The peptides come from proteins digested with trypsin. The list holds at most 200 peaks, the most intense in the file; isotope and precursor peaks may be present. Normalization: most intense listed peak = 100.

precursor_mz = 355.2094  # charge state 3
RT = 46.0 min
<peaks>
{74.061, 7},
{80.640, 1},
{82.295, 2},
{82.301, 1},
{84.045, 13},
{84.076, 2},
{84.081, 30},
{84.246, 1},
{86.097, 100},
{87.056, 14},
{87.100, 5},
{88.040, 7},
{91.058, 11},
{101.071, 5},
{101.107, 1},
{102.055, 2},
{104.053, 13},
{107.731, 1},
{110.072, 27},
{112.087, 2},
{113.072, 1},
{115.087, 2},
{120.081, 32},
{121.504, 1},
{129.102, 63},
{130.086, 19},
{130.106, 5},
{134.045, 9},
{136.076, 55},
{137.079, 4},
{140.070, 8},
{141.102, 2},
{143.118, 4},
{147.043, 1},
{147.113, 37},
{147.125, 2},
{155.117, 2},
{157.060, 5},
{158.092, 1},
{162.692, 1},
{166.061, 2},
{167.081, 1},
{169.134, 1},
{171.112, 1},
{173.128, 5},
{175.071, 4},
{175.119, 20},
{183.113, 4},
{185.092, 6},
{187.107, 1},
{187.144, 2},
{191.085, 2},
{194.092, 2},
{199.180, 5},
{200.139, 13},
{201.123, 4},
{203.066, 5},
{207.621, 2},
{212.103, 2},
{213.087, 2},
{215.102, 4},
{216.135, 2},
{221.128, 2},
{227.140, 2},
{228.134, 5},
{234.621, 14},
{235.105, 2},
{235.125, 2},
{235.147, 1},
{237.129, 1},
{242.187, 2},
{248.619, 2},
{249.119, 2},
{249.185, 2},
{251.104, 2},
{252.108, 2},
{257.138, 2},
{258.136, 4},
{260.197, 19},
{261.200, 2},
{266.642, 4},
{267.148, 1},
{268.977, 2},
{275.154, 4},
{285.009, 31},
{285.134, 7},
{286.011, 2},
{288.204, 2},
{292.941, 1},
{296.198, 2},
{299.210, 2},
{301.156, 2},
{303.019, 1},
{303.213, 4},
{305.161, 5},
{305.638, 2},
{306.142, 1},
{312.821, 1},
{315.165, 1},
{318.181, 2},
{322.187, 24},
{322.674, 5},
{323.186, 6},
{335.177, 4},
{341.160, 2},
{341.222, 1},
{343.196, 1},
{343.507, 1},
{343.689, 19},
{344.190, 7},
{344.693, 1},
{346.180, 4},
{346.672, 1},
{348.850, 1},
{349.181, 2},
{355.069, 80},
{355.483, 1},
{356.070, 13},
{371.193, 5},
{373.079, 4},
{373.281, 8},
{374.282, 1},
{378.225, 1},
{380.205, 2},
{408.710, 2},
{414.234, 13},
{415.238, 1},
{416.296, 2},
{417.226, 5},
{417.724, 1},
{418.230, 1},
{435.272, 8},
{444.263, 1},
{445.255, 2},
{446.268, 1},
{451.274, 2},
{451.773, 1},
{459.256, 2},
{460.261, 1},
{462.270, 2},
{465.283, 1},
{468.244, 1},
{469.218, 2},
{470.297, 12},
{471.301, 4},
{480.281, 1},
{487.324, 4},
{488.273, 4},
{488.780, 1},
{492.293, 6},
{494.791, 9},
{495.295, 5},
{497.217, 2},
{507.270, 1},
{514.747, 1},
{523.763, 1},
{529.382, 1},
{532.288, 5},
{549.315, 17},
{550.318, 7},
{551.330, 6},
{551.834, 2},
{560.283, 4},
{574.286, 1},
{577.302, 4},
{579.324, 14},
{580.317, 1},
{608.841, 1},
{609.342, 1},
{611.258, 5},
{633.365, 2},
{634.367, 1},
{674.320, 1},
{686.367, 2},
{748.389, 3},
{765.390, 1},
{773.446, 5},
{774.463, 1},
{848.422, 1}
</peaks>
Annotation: 147.113 -> y1 | 74.061 -> y1^2+ | 260.197 -> y2 | 373.281 -> y3 | 187.144 -> y3^2+ | 487.324 -> y4 | 200.139 -> b2 | 299.210 -> b3 | 414.234 -> b4 | 207.621 -> b4^2+ | 577.302 -> b5 | 346.180 -> b6^2+ | 459.256 -> b8^2+ | 129.102 -> y1-18 | 130.086 -> y1-17 | 242.187 -> y2-18 | 470.297 -> y4-17 | 633.365 -> y5-17 | 748.389 -> y6-17 | 488.273 -> y8-17^2+ | 183.113 -> b2-17 | 141.102 -> b3-18^2+ | 674.320 -> b6-17 | 341.222 -> internal NLL | 343.196 -> internal KVD | 84.081 -> imm K-17 | 86.097 -> imm L/I | 87.056 -> imm N | 88.040 -> imm D | 101.107 -> imm K | 136.076 -> imm Y | 87.100 -> imm L/I M+1 | 130.106 -> y1-18 M+1 | 137.079 -> imm Y M+1 | 261.200 -> y2 M+1 | 374.282 -> y3 M+1 | 415.238 -> b4 M+1 | 471.301 -> y4-17 M+1 | 488.780 -> y8-17^2+ M+1 | 634.367 -> y5-17 M+1
Ranking:
- AKVDYNLLK (confident)
Theoretical neutral mass: 1062.6073 Da; Intensity explained: 41%; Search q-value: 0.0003; Residues the ladder does not order: A1-K2